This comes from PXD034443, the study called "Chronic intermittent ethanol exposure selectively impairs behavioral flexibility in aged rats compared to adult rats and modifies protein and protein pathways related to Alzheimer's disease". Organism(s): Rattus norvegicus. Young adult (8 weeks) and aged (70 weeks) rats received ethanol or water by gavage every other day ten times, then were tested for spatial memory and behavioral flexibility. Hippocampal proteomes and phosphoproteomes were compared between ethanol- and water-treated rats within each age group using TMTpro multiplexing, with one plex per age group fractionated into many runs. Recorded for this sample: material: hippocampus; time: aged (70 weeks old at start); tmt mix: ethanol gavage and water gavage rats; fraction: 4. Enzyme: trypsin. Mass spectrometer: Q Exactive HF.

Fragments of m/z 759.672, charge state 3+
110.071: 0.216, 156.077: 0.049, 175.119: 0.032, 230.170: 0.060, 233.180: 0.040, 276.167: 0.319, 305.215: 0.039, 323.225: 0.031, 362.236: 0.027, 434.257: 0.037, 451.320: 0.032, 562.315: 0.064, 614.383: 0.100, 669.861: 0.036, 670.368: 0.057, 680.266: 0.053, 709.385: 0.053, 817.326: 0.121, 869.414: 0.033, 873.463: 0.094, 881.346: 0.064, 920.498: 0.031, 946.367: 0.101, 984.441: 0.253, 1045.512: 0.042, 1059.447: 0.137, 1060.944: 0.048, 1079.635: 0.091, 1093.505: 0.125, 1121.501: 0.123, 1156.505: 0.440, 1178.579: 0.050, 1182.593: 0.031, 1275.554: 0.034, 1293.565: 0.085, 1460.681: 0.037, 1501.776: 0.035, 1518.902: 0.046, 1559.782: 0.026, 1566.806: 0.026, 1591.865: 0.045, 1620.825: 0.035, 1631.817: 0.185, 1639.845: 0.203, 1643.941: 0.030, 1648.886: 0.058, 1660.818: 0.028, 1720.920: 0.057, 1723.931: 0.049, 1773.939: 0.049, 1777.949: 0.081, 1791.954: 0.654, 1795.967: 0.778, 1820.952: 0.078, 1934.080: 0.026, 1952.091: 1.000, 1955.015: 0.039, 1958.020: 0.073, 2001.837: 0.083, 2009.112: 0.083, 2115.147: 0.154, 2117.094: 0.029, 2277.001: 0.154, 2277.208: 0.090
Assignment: (+304.21)-EQFC(+57.02)DHPLEHC(+57.02)EDTR
P(correct): 99%
Competing matches: none close
Mods: a TMTpro tag on the N-terminus, carbamidomethylation on C4 and carbamidomethylation on C11
Molecular formula: C88[13C]7H142N26[15N]2O33S2
Matched intensity: 34%
Bond coverage: 12 of 14
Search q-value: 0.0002
Observed mass: 2275.994 Da
Residues the ladder does not order: C11-D13
Peak identities:
110.071: 0.216 = imm(H), 156.077: 0.049 = none, 175.119: 0.032 = y1, 230.170: 0.060 = none, 233.180: 0.040 = none, 276.167: 0.319 = y2, 305.215: 0.039 = whole tag, 323.225: 0.031 = none, 362.236: 0.027 = none, 434.257: 0.037 = b1, 451.320: 0.032 = none, 562.315: 0.064 = b2, 614.383: 0.100 = none, 669.861: 0.036 = none, 670.368: 0.057 = none, 680.266: 0.053 = y5, 709.385: 0.053 = b3, 817.326: 0.121 = y6, 869.414: 0.033 = b4, 873.463: 0.094 = none, 881.346: 0.064 = none, 920.498: 0.031 = none, 946.367: 0.101 = y7, 984.441: 0.253 = b5, 1045.512: 0.042 = none, 1059.447: 0.137 = y8, 1060.944: 0.048 = none, 1079.635: 0.091 = none, 1093.505: 0.125 = a6, 1121.501: 0.123 = b6, 1156.505: 0.440 = y9, 1178.579: 0.050 = none, 1182.593: 0.031 = none, 1275.554: 0.034 = y10-H2O, 1293.565: 0.085 = y10, 1460.681: 0.037 = b9, 1501.776: 0.035 = none, 1518.902: 0.046 = none, 1559.782: 0.026 = none, 1566.806: 0.026 = none, 1591.865: 0.045 = none, 1620.825: 0.035 = none, 1631.817: 0.185 = none, 1639.845: 0.203 = none, 1643.941: 0.030 = none, 1648.886: 0.058 = none, 1660.818: 0.028 = none, 1720.920: 0.057 = none, 1723.931: 0.049 = none, 1773.939: 0.049 = none, 1777.949: 0.081 = none, 1791.954: 0.654 = none, 1795.967: 0.778 = none, 1820.952: 0.078 = none, 1934.080: 0.026 = none, 1952.091: 1.000 = none, 1955.015: 0.039 = none, 1958.020: 0.073 = none, 2001.837: 0.083 = b13, 2009.112: 0.083 = none, 2115.147: 0.154 = none, 2117.094: 0.029 = none, 2277.001: 0.154 = prec, 2277.208: 0.090 = none